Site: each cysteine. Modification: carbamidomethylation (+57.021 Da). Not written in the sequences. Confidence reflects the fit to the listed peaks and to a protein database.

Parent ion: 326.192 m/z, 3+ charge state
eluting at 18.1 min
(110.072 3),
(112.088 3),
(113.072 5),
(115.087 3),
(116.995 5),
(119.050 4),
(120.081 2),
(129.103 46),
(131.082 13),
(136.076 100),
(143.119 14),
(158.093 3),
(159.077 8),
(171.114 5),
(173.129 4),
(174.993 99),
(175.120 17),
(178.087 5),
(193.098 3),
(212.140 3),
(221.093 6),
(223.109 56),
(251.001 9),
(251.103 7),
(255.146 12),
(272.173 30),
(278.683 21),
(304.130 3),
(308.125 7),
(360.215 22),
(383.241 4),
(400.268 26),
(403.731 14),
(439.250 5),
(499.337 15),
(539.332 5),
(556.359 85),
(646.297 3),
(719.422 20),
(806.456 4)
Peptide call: VASYGVKPR (secure, 99%)
PTMs: none; Chemical formula: C44H73N13O12; Cleavages seen: 8 of 8; Protein's organism: Equus caballus; Order not shown by the fragments: none
Fragment matches:
175.120: y1
272.173: y2
400.268: y3
499.337: y4
556.359: y5
278.683: y5++
719.422: y6
360.215: y6++
806.456: y7
403.731: y7++
439.250: y8++
171.114: b2
158.093: y1-NH3
255.146: y2-NH3
383.241: y3-NH3
539.332: y5-NH3
143.119: a2
131.082: int. AS-CO
159.077: int. AS
193.098: int. YG-CO
221.093: int. YG
223.109: int. SY-CO
251.103: int. SY
308.125: int. SYG
112.088: imm(R-NH3)
136.076: imm(Y)

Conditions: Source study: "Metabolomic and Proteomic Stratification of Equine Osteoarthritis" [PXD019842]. Sample species: Equus caballus. Sample details: material: synovial fluid; extract: native (no depletion). Digestion enzyme: trypsin. Spectra from Q Exactive.